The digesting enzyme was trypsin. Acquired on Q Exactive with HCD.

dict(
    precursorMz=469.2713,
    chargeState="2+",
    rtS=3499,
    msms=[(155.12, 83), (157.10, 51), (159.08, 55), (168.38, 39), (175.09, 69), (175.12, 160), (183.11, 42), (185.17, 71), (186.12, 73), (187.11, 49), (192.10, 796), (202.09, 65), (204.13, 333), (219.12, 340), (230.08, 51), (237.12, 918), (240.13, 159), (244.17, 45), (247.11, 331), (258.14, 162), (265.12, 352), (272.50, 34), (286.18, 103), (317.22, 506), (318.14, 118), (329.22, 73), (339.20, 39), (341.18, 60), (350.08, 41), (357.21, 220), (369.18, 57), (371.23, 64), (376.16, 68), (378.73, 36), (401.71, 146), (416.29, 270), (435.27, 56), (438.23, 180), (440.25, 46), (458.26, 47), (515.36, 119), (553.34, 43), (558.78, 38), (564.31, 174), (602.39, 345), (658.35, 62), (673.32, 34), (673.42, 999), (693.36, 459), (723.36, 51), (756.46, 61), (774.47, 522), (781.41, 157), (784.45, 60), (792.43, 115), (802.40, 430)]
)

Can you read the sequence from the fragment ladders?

A neutral mass of 936.528 Da follows from the precursor at m/z 469.2713 with charge 2+.

y series (read from the C-terminus; start 19.018, water plus a proton):
y2 204.13: +185.11 = a gap (could be G + K, in either order)
y3 317.22: +113.09 = L/I
y4 416.29: +99.07 = V
y5 515.36: +99.07 = V
y6 602.39: +87.03 = S
y7 673.42: +71.03 = A
y8 774.47: +101.05 = T
Mass difference, last y ion to MH+: 163.07 = Y

Together the steps give YTASVVL<gap 185.11>, with each open stretch written as its mass. I and L are not distinguished.

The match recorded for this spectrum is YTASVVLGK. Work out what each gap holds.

185.11 = GK (calculated 185.116)
Peptide mass: 936.528 Da (calculated).

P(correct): 99%
Explained peaks:
- int(AS), 159.08
- y2-H2O, 186.12
- y2-NH3, 187.11
- y2, 204.13
- a2, 237.12
- int(ASV-H2O), 240.13
- b2-H2O, 247.11
- int(ASV), 258.14
- b2, 265.12
- int(SVV), 286.18
- y3, 317.22
- b3-H2O, 318.14
- int(ASVV), 357.21
- y4, 416.29
- y5, 515.36
- y6, 602.39
- y7, 673.42
- y8-H2O, 756.46
- y8, 774.47
Probably co-isolated: M[Oxidation]VEEFIR (2+), giving y1 175.12, b3 376.16, y3 435.27, y4 564.31, y5 693.36, y6 792.43